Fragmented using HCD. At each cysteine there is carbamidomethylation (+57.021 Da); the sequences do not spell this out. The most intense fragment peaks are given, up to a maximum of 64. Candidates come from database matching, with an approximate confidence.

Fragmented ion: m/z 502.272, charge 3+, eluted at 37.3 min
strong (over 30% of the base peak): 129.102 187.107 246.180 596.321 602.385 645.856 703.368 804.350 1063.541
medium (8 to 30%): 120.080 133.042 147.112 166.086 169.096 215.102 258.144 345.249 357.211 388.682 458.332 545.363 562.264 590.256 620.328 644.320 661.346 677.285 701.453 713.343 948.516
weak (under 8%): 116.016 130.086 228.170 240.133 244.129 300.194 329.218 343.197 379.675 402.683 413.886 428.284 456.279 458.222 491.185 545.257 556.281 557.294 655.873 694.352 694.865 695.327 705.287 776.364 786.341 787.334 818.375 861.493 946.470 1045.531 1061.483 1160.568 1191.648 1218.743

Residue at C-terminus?
It is lysine (K).

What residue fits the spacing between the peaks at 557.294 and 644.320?
The residue matching the gap of 87.026 is serine (S), residue mass 87.032.

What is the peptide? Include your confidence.
VDVKDSCVGSLVVK
Confidence in the match: secure, 99%

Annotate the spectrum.
129.102 is y1-H2O; 130.086 is y1-NH3; 133.042 is Imm-C(cam); 147.112 is y1; 187.107 is a2; 215.102 is b2; 228.170 is y2-H2O; 240.133 is GSL-H2O internal; 244.129 is KD internal; 246.180 is y2; 258.144 is GSL internal; 343.197 is DVK internal; 345.249 is y3; 357.211 is VGSL internal; 402.683 is b7^2+; 458.222 is DVKD internal; 458.332 is y4; 545.363 is y5; 557.294 is b5; 596.321 is y11^2+; 602.385 is y6; 644.320 is b6; 645.856 is y12^2+; 701.453 is y7; 703.368 is y13^2+; 786.341 is b7-H2O; 787.334 is b7-NH3; 804.350 is b7; 948.516 is y9; 1045.531 is y10-H2O; 1063.541 is y10

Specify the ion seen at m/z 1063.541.
The identity of the m/z 1063.541 peak is y10: the last 10 residues (DSCVGSLVVK), charge 1+.

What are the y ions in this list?
y1, y2, y3, y4, y5, y6, y7, y9, y10, y11, y12 and y13.

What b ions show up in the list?
b2, b5, b6 and b7.